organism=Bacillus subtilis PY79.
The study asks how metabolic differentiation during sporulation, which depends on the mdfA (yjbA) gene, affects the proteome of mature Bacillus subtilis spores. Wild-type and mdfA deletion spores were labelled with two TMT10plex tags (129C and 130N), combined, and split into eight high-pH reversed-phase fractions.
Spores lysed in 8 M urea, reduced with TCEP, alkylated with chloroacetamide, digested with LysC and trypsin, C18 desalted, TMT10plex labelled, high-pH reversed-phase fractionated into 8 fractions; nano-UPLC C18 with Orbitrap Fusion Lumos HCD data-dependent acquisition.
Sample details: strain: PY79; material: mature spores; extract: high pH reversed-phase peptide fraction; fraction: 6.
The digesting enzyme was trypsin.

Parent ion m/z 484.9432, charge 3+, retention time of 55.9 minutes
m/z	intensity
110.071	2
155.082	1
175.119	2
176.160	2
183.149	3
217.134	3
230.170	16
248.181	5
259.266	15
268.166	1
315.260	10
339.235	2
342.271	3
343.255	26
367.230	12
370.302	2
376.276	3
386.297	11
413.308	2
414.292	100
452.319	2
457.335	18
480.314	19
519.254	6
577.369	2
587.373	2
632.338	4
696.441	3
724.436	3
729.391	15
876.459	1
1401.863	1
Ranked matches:
1. [+229.1629]-HLPFPITNER	very strong
PTMs: a TMT 6/10/11-plex tag on the N-terminus; Chemical formula: C64[13C]4H106N17[15N]O17; Error: -0.7 ppm; Share of listed intensity explained: 30%; Backbone bonds with an ion: 7 of 9; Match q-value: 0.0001; Observed mass: 1451.808 Da; Residues whose order the peaks leave open: T7-E9
Fragment matches: 480.314 is b2, 230.170 is whole tag, 729.391 is y6, 367.230 is b1, 519.254 is y4, 632.338 is y5, 724.436 is b4, 696.441 is a4, 175.119 is y1, 110.071 is immonium H, 339.235 is a1, 577.369 is b3, 452.319 is a2, 876.459 is y7